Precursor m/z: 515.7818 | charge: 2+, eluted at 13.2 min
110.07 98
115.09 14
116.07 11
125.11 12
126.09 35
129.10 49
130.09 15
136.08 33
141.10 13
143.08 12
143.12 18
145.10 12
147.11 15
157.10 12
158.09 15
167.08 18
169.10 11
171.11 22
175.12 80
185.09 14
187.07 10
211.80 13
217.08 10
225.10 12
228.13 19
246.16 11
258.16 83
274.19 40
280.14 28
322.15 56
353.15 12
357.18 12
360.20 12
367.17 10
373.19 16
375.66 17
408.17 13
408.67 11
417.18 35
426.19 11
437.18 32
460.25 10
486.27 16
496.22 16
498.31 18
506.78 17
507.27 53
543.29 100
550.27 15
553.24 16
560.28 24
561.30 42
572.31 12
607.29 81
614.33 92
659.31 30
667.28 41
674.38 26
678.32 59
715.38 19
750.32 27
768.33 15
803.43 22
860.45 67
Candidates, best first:
#1 [Acetyl]-KGEITGEVR - very likely
#2 [Acetyl]-KGELTGEVR - long shot
The sequence fits with Ile and with Leu.
Precursor mass error: +3.5 ppm | Cleavages seen: 7 of 8 | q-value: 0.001
Peak annotations under the best match:
110.07 98 ?
115.09 14 ?
116.07 11 ?
125.11 12 ?
126.09 35 ?
129.10 49 ?
130.09 15 ?
136.08 33 ?
141.10 13 ?
143.08 12 ?
143.12 18 a(1)
145.10 12 ?
147.11 15 ?
157.10 12 ?
158.09 15 y(1)-NH3
167.08 18 ?
169.10 11 ?
171.11 22 b(1)
175.12 80 y(1)
185.09 14 ?
187.07 10 ?
211.80 13 ?
217.08 10 ?
225.10 12 ?
228.13 19 b(2)
246.16 11 ?
258.16 83 ?
274.19 40 y(2)
280.14 28 ?
322.15 56 ?
353.15 12 ?
357.18 12 b(3)
360.20 12 ?
367.17 10 ?
373.19 16 ?
375.66 17 ?
408.17 13 ?
408.67 11 ?
417.18 35 ?
426.19 11 ?
437.18 32 ?
460.25 10 y(4)
486.27 16 ?
496.22 16 ?
498.31 18 ?
506.78 17 precursor-H2O(2+)
507.27 53 precursor-NH3(2+)
543.29 100 y(5)-H2O
550.27 15 ?
553.24 16 ?
560.28 24 ?
561.30 42 y(5)
572.31 12 ?
607.29 81 ?
614.33 92 ?
659.31 30 ?
667.28 41 ?
674.38 26 y(6)
678.32 59 ?
715.38 19 ?
750.32 27 ?
768.33 15 ?
803.43 22 y(7)
860.45 67 y(8)

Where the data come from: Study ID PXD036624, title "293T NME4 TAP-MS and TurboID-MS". The sample originates from Homo sapiens. Sample conditions: strain: HEK293T; material: cells; treatment: bait: NME4. enzyme=trypsin. Spectra were recorded on Q Exactive HF using HCD fragmentation.